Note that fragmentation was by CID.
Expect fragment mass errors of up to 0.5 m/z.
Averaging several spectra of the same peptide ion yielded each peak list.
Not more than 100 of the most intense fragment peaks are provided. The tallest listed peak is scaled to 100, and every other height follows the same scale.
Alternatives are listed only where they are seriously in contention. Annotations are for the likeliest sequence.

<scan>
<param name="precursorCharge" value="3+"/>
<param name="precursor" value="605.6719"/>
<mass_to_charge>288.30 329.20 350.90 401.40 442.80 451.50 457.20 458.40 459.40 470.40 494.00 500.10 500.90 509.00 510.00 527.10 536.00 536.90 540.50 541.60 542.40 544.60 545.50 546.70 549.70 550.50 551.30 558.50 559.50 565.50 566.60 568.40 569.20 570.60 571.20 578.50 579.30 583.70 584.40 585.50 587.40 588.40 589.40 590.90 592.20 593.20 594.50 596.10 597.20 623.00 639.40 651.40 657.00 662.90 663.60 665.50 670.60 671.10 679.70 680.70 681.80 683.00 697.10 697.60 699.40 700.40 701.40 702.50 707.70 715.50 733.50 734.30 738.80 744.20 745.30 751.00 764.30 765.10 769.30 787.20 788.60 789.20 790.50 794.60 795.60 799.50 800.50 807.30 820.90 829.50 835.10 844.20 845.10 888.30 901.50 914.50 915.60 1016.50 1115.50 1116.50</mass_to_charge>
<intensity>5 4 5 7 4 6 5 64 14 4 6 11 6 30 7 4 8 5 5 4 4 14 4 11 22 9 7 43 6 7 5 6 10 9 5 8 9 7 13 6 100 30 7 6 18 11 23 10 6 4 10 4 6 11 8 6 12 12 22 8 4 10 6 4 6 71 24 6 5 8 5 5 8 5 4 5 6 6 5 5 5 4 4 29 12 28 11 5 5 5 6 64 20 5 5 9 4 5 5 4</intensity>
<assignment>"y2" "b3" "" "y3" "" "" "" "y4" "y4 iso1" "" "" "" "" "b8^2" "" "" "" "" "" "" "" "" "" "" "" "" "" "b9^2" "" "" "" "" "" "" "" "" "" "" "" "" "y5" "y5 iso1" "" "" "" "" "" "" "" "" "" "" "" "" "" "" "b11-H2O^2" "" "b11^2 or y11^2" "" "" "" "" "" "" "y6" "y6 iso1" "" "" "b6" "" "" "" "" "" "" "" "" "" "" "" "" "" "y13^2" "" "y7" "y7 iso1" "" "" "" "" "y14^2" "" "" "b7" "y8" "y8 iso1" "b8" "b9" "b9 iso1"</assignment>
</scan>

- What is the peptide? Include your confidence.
  KVTKEEWDVIEGLIR 99%

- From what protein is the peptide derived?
  2,4-dienoyl-CoA reductase [(3E)-enoyl-CoA-producing], mitochondrial (Decr1, Q64591), residues 316 to 330.